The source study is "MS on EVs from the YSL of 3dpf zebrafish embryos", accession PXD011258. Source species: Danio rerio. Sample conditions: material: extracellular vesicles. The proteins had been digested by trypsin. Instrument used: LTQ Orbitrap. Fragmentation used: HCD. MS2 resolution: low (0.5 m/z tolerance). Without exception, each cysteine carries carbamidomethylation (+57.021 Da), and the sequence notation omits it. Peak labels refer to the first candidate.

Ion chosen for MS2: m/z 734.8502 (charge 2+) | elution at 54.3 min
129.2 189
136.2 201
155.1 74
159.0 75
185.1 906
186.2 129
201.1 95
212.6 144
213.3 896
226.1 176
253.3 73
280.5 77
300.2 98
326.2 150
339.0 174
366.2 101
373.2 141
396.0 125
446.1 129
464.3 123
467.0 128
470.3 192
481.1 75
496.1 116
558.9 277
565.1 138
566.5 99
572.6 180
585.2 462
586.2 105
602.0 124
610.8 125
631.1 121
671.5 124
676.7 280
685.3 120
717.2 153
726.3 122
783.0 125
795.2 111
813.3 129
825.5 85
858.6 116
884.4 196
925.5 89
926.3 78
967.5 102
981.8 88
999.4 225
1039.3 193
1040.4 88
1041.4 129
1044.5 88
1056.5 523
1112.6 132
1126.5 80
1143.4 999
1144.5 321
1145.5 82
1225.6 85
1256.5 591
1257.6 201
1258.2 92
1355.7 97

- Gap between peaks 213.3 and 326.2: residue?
  The two peaks differ by 112.9; this matches leucine or isoleucine (L/I), residue mass 113.1.

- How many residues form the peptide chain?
  14 residues.

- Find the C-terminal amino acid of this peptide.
  A (alanine).

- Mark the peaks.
  585.2 y5+ | 813.3 y7+ | 884.4 y8+ | 999.4 y9+ | 1056.5 y10+ | 1143.4 y11+ | 1256.5 y12+ | 1355.7 y13+ | 213.3 b2+ | 326.2 b3+ | 470.3 b5+ | 201.1 y2-NH3+ | 1126.5 y11-NH3+ | 185.1 a2+ | 586.2 y5+ M+1 | 1144.5 y11+ M+1 | 1257.6 y12+ M+1

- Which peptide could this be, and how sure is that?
  IVISGDADIDHDQA
Confidence in the match: 0.99
Not ruled out: none in contention